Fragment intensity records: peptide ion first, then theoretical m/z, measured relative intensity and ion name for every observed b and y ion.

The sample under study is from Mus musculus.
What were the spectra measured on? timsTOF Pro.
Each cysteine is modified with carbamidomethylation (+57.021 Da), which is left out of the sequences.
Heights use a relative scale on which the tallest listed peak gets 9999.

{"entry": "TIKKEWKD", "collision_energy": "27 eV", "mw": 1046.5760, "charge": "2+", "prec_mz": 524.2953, "msms": {"946.536": [1144, "y7"], "833.452": [9999, "y6"], "786.451": [3554, "b6"], "705.357": [5058, "y5"], "600.372": [2169, "b5"], "577.262": [4157, "y4"], "471.329": [2048, "b4"], "448.219": [4880, "y3"]}}

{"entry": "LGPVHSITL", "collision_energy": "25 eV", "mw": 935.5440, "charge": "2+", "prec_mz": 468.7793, "msms": {"823.467": [9999, "y8"], "805.457": [2741, "b8"], "766.446": [5161, "y7"], "704.409": [9838, "b7"], "669.393": [4113, "y6"], "591.325": [9677, "b6"], "570.325": [5805, "y5"], "504.293": [6533, "b5"]}}

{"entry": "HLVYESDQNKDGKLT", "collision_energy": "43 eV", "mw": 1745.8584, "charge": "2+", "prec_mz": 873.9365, "msms": {"1018.516": [4211, "y9"], "972.442": [1316, "b8"], "903.489": [1930, "y8"], "844.384": [6230, "b7"], "775.431": [3947, "y7"], "729.357": [5527, "b6"], "661.388": [3071, "y6"], "642.325": [4648, "b5"], "533.293": [4384, "y5"], "513.282": [5351, "b4"], "418.266": [5527, "y4"], "350.219": [9999, "b3"]}}

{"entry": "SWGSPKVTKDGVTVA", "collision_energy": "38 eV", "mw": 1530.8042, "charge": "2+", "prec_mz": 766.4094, "msms": {"1086.558": [2588, "b10"], "889.499": [5410, "y9"], "843.436": [7060, "b8"], "790.430": [6000, "y8"], "742.388": [8822, "b7"], "689.383": [3059, "y7"], "643.320": [9999, "b6"], "418.172": [9647, "b4"], "331.140": [8588, "b3"]}}

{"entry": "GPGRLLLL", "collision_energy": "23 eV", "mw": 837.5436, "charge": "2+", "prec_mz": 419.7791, "msms": {"707.456": [9999, "b7"], "684.477": [5029, "y6"], "594.372": [9242, "b6"], "481.288": [4528, "b5"], "368.204": [2264, "b4"]}}

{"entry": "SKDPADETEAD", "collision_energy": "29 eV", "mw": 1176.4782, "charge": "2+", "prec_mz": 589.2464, "msms": {"1044.448": [5024, "b10"], "973.411": [9999, "b9"], "962.359": [2893, "y9"], "847.332": [4467, "y8"], "844.368": [3552, "b8"], "743.321": [3806, "b7"], "679.242": [2335, "y6"], "614.278": [1117, "b6"], "564.215": [2335, "y5"], "499.251": [2588, "b5"], "435.172": [2893, "y4"], "334.124": [3552, "y3"], "331.161": [3401, "b3"]}}

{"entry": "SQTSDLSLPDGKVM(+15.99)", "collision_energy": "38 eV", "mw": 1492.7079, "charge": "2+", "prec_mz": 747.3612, "msms": {"1090.545": [3020, "y10"], "975.518": [2084, "y9"], "862.434": [2761, "y8"], "775.402": [1719, "y7"], "719.321": [1302, "b7"], "662.318": [9999, "y6"], "632.289": [3230, "b6"], "565.265": [3542, "y5"], "519.205": [2551, "b5"], "450.238": [2396, "y4"], "393.217": [3176, "y3"], "317.146": [2291, "b3"]}}